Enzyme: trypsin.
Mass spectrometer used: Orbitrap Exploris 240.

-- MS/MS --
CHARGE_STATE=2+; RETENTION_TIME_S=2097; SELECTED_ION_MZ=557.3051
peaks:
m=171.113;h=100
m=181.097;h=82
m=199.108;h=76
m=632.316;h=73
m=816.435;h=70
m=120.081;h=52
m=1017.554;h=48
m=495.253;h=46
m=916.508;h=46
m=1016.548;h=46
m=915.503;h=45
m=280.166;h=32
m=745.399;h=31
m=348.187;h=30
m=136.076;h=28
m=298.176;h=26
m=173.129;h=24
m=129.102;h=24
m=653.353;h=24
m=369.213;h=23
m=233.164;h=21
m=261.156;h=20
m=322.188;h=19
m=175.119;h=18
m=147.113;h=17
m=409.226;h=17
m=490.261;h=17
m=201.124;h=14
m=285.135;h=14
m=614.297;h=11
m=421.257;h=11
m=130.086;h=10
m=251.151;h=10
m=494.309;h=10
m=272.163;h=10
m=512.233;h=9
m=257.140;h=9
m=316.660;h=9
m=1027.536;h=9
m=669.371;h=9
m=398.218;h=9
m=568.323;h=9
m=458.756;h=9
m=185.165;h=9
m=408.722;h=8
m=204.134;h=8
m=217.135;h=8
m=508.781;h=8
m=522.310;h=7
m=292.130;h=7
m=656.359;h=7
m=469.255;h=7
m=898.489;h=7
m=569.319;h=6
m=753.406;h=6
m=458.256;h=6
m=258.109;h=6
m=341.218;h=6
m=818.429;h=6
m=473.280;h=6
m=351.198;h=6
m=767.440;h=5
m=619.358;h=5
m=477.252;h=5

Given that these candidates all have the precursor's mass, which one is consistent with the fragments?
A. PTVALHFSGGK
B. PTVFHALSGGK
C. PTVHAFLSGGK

Answer: A (PTVALHFSGGK).

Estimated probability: 0.99
Peaks accounted for: y1 (147.113), y2 (204.134), y3 (261.156), y4 (348.187), y5 (495.253), y6 (632.316), y6^2+ (316.660), y7 (745.399), y8 (816.435), y8^2+ (408.722), y9 (915.503), y9^2+ (458.256), y10 (1016.548), y10^2+ (508.781), b2 (199.108), b3 (298.176), b4 (369.213), b6 (619.358), y1-18 (129.102), y1-17 (130.086), y5-18 (477.252), y6-18 (614.297), y9-17 (898.489), b2-18 (181.097), b3-18 (280.166), b4-18 (351.198), a2 (171.113), a4 (341.218), internal TV-28 (173.129), internal TV (201.124), internal LH (251.151), internal HF-28 (257.140), internal TVA (272.163), internal HF (285.135), internal FSG (292.130), internal ALH (322.188), internal LHF (398.218), internal VALH (421.257), internal ALHF (469.255), imm. F (120.081), y9 13C (916.508), y10 13C (1017.554)